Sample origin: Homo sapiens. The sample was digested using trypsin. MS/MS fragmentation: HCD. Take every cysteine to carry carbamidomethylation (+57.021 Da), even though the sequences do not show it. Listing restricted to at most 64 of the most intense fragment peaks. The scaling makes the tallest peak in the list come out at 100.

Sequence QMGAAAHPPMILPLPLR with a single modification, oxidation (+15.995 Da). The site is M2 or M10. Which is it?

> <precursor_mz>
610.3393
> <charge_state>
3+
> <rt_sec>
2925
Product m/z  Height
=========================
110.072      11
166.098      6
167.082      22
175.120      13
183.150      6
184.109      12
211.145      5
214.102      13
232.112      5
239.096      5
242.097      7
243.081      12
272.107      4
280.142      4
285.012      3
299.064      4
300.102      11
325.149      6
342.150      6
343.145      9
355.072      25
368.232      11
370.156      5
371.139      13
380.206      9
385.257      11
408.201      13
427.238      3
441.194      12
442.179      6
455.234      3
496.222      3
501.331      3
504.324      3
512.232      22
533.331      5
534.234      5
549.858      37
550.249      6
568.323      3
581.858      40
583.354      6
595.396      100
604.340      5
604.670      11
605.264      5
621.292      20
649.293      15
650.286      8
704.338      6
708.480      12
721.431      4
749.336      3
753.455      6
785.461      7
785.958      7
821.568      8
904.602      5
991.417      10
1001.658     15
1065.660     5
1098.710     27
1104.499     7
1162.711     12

There is a fit between y10++ at 581.858, y15++ at 785.461 and y10 at 1162.711 and M10, and none between y10++ at 581.858, y15++ at 785.461 and y10 at 1162.711 and M2. Position of the modification: M10. Written out: QMGAAAHPPM(ox)ILPLPLR.

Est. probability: 99%
Identified fragments: y1 = 175.120, y3 = 385.257, y5 = 595.396, y6 = 708.480, y7 = 821.568, y9 = 1065.660, y9++ = 533.331, y10 = 1162.711, y10++ = 581.858, y13++ = 721.431, y15++ = 785.461, y3-NH3 = 368.232, y8-CH4SO = 904.602, y9-CH4SO = 1001.658, y9-CH4SO++ = 501.331, y10-CH4SO = 1098.710, y10-CH4SO++ = 549.858, y15-CH4SO++ = 753.455, b2-H2O = 242.097, b2-NH3 = 243.081, b3-NH3 = 300.102, b4-H2O = 370.156, b4-NH3 = 371.139, b5-H2O = 441.194, b5-NH3 = 442.179, b6-H2O = 512.232, b7-H2O = 649.293, b7-H2O++ = 325.149, b10-NH3 = 991.417, b11-NH3 = 1104.499, a2 = 232.112, precursor-H2O+++ = 604.340, precursor-NH3+++ = 604.670, int LP-CO = 183.150, int LP = 211.145, int AAH = 280.142, int PPM(ox) = 342.150, int PPM(ox)I = 455.234, int PPM(ox)IL = 568.323, H immonium = 110.072, y15++ iso1 = 785.958